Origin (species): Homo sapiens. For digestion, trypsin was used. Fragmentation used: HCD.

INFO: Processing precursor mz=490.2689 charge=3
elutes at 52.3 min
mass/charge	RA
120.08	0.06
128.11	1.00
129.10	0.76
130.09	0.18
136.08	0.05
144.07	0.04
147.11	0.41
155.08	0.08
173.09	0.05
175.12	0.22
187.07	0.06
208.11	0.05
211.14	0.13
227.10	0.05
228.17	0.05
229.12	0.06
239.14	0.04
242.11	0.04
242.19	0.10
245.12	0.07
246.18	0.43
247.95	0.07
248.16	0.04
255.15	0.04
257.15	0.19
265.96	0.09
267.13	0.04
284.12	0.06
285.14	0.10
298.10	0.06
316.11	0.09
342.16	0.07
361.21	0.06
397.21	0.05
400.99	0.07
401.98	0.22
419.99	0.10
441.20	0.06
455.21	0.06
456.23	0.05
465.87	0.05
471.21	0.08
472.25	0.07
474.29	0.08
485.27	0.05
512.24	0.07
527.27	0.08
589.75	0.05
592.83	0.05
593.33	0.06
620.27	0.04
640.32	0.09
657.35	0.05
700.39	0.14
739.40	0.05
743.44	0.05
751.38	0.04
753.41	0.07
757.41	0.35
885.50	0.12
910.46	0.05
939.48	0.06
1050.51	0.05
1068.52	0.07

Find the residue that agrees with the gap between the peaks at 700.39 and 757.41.
The distance between the peaks is 57.02, which fits the residue mass of glycine (G), 57.02.

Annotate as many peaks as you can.
a1 = 128.11, y1-H2O = 129.10, y1-NH3 = 130.09, y1 = 147.11, internal GP = 155.08, internal EG = 187.07, internal PE = 227.10, y2-H2O = 228.17, internal LD = 229.12, internal LK = 242.19, y2 = 246.18, a2 = 257.15, b2-H2O = 267.13, internal GPE = 284.12, b2 = 285.14, internal EGE-H2O = 298.10, internal EGE = 316.11, b3 = 342.16, y3 = 361.21, internal GPEL = 397.21, internal PELD = 455.21, b4 = 471.21, y4 = 474.29, y11(2+) = 592.83, y11(2+) 13C = 593.33, y12(2+) = 657.35, y6 = 700.39, y7-H2O = 739.40, y7 = 757.41, y8 = 885.50

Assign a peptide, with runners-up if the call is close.
(ac)-LEGELKGPELDVK 99%

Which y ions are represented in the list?
y1, y2, y3, y4, y6, y7, y8, y11 and y12.

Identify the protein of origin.
Neuroblast differentiation-associated protein AHNAK (AHNAK, Q09666), residues 2337 to 2349.

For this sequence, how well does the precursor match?
Against the calculated m/z of 490.2680, the error is +1.9 ppm.

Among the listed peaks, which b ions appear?
b2, b3 and b4.